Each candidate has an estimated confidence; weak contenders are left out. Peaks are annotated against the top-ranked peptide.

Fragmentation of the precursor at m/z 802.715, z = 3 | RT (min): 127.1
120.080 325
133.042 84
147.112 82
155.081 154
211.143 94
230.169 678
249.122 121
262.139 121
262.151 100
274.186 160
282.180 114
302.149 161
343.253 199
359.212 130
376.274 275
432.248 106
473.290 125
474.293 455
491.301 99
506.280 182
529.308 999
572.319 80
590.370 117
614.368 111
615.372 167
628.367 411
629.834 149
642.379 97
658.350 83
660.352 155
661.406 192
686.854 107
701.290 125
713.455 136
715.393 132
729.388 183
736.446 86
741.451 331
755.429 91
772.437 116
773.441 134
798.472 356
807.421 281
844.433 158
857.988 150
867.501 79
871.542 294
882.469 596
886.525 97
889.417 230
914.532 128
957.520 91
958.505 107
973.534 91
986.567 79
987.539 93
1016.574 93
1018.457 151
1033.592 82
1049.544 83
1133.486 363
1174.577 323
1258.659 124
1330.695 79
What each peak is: {"262.151": "y2", "529.308": "y5", "658.350": "y6", "729.388": "y7", "889.417": "y8", "1018.457": "y9", "1133.486": "y10", "343.253": "b1", "474.293": "b2", "628.367": "b4", "741.451": "b5", "798.472": "b6", "958.505": "b7", "1174.577": "b9", "713.455": "a5", "133.042": "C(cam) immonium", "230.169": "cleaved tag"}
Match: [TMT6plex]-LMPGLGC[Carbamidomethyl]TDVDEC[Carbamidomethyl]AEPGLSR
Confidence: 99%
Molecular formula: C96[13C]4H165N26[15N]O35S3 | Monoisotopic mass: 2405.1228 Da | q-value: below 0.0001 | Organism: Felis catus | Measured neutral mass: 2405.123 Da | Order not fixed by the main ion series: P3-G4, T8-D9, P16-L18, S19-R20

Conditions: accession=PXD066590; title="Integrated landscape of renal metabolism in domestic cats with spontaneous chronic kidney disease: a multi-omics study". Sample source (organism): Felis catus. Sample conditions: material: kidney cortex. Enzymatic digestion was performed using trypsin. These spectra were measured on Orbitrap Fusion Lumos.